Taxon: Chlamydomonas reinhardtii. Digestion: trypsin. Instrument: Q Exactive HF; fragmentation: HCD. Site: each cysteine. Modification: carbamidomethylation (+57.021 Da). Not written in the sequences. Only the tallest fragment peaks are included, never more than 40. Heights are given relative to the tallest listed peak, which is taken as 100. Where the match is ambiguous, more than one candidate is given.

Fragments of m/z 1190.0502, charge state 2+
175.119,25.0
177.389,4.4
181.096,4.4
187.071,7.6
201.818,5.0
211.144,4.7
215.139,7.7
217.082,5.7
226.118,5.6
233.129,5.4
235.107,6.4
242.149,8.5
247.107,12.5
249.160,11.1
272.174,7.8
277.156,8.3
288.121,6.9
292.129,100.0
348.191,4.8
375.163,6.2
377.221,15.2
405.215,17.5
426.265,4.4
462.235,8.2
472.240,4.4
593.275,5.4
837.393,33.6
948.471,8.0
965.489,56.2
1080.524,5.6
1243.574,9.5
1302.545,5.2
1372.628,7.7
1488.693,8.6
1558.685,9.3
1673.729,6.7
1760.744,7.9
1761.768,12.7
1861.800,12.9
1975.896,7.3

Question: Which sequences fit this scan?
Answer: GAYLLTSDADEYDKPFMTGER (0.99)

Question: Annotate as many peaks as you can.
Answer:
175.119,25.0 y(1)
177.389,4.4 ?
181.096,4.4 ?
187.071,7.6 DA internal
201.818,5.0 ?
211.144,4.7 ?
215.139,7.7 LT internal
217.082,5.7 ?
226.118,5.6 ?
233.129,5.4 ?
235.107,6.4 AY internal
242.149,8.5 ?
247.107,12.5 ?
249.160,11.1 YL-CO internal
272.174,7.8 ?
277.156,8.3 YL internal
288.121,6.9 TGE internal
292.129,100.0 b(3)
348.191,4.8 AYL internal
375.163,6.2 ?
377.221,15.2 a(4)
405.215,17.5 b(4)
426.265,4.4 ?
462.235,8.2 y(4)
472.240,4.4 ?
593.275,5.4 y(5)
837.393,33.6 y(7)
948.471,8.0 y(8)-NH3
965.489,56.2 y(8)
1080.524,5.6 y(9)
1243.574,9.5 y(10)
1302.545,5.2 ?
1372.628,7.7 y(11)
1488.693,8.6 ?
1558.685,9.3 y(13)
1673.729,6.7 y(14)
1760.744,7.9 y(15)
1761.768,12.7 ?
1861.800,12.9 y(16)
1975.896,7.3 ?

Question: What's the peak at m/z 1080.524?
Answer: m/z 1080.524 is labelled y(9), which refers to the last 9 residues (DKPFMTGER), charge 1+.

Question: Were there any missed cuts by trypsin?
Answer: None were missed.